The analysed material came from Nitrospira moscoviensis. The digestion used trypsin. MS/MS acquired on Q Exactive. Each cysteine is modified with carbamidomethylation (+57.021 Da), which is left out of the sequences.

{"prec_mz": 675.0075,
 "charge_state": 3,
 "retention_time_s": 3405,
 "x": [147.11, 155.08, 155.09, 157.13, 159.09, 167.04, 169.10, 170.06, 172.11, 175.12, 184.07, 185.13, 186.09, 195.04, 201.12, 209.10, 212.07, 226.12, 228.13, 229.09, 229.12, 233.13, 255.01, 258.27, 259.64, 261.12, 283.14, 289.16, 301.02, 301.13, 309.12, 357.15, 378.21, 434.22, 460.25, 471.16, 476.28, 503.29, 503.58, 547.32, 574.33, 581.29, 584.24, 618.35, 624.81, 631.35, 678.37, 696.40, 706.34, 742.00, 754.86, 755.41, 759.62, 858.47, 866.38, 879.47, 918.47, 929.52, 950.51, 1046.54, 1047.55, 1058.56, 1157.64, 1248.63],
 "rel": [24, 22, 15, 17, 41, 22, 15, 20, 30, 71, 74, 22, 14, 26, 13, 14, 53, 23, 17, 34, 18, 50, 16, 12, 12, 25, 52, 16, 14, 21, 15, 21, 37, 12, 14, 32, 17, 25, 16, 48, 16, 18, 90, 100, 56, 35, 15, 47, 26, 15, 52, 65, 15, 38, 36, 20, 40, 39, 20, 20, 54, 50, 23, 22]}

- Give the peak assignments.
  175.12 [y1 +R], 289.16 [y2 +N], 503.29 [y4 +TL], 631.35 [y5 +Q], 858.47 [y7 +NL], 929.52 [y8 +A], 1058.56 [y9 +E], 1157.64 [y10 +V], 471.16 [b4], 584.24 [b5 +L], 866.38 [b8 +PGQ], 283.14 [internal PGQ]

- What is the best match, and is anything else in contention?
  HM[Oxidation]GELPGQVEANLQTLNR
ID confidence: strong, 90%

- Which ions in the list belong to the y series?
  y1, y2, y4, y5, y7, y8, y9 and y10.

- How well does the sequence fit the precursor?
  The calculated m/z is 675.0057, so the error is +2.7 ppm.

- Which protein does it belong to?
  non-specific protein-tyrosine kinase (NITMOv2_3413, A0A0K2GFR4), residues 200 to 217.